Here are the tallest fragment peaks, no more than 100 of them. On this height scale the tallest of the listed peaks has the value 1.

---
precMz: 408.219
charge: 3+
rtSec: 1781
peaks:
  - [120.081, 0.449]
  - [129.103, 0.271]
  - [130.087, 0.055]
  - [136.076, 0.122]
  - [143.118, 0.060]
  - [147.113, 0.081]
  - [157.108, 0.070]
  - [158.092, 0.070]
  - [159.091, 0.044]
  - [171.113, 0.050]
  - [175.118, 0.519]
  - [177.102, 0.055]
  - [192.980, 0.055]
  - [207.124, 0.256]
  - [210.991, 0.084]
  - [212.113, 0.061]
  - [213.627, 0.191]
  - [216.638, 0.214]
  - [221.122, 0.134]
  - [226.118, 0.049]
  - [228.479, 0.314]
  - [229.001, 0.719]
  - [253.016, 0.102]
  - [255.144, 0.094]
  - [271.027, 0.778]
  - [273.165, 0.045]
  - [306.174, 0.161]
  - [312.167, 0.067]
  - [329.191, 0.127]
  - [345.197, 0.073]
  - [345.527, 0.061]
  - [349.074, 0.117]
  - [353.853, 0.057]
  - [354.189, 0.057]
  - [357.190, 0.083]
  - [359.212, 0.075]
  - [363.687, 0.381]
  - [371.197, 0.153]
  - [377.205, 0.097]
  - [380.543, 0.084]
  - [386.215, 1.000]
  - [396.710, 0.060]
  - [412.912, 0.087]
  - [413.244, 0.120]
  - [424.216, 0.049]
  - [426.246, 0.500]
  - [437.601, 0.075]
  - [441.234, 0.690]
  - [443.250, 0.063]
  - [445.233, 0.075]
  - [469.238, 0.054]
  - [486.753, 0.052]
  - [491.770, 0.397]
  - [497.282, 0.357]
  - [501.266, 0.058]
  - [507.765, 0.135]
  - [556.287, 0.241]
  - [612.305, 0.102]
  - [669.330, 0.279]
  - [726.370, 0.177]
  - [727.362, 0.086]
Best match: RFHLGDAPGPR, 0.99
Calculated monoisotopic mass: 1221.6367 Da; Explained intensity: 42%; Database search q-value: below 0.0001; Neutral mass: 1221.635 Da; Residues the ladder does not order: R1-H3, G9-P10
Assignments:
m/z 120.081: Imm-F
m/z 143.118: int(LG-CO)
m/z 157.108: y1-H2O+
m/z 158.092: y1-NH3+
m/z 171.113: int(LG)
m/z 175.118: y1+
m/z 212.113: b3-H2O++
m/z 213.627: y4++
m/z 221.122: b3++
m/z 226.118: int(APG)
m/z 255.144: y2-NH3+
m/z 306.174: b5++
m/z 312.167: y3-NH3+
m/z 329.191: y3+
m/z 363.687: b6++
m/z 413.244: a3+
m/z 426.246: y4+
m/z 441.234: b3+
m/z 497.282: y5+
m/z 612.305: y6+
m/z 669.330: y7+
m/z 726.370: b6+

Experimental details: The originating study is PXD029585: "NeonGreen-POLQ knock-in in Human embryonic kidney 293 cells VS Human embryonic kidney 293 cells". Sample species: Homo sapiens. Conditions of this sample: strain: HEK-293T; material: nuclear extract; extract: mNeonGreen-Trap immunoprecipitation. Digestion was done with trypsin. Run on Orbitrap Exploris 480, fragmented with HCD.